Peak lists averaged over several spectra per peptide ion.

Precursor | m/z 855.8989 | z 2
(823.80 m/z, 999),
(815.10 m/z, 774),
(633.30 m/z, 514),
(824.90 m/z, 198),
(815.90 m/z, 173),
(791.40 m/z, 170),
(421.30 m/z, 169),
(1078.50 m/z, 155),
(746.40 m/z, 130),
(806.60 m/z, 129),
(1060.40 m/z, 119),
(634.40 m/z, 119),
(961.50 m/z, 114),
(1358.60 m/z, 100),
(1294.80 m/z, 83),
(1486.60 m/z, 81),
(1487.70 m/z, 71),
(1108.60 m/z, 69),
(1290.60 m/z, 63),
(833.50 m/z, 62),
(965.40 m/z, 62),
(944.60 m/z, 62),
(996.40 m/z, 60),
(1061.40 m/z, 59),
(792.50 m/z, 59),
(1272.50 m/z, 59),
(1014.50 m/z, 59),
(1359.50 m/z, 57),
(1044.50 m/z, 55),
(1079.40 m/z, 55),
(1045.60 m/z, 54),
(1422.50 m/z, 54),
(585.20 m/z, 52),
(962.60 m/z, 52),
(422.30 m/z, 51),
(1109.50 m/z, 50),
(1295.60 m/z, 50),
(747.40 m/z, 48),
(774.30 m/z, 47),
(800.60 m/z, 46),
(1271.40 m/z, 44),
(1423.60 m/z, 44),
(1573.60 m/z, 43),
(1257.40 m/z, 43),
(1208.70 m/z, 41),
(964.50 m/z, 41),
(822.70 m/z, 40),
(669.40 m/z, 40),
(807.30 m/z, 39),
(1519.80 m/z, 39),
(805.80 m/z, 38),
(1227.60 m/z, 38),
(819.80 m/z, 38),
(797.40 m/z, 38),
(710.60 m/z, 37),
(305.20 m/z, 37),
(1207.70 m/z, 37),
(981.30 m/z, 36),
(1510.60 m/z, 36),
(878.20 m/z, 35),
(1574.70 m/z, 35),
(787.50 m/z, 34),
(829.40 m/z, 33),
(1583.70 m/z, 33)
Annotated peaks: 421.30 [y3], 633.30 [y5], 746.40 [y6], 833.50 [y7], 961.50 [y8], 1108.60 [y9], 1358.60 [y11], 1486.60 [y12], 787.50 [y13 2+], 965.40 [b8], 1078.50 [b9], 1290.60 [b11], 944.60 [y8-NH3], 585.20 [b5-H2O], 1060.40 [b9-H2O], 1272.50 [b11-H2O], 1519.80 [b13-NH3], 634.40 [y5 isotope], 747.40 [y6 isotope], 962.60 [y8 isotope], 1079.40 [b9 isotope], 1109.50 [y9 isotope], 1359.50 [y11 isotope], 1487.70 [y12 isotope]
Peptide: HSQSYM[Oxidation]QSLPDFVR
Probability: 99%
Modified residues: oxidation on M6; Matched intensity: 37%; Bond coverage: 9 of 13; Protein match: Acetolactate synthase isozyme 3 large subunit (ilvI, P00893); Location: 493-506; Species: Escherichia coli

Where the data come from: Sample origin: Escherichia coli. Fragmentation by CID. The fragment scans are low resolution (about ±0.5 m/z).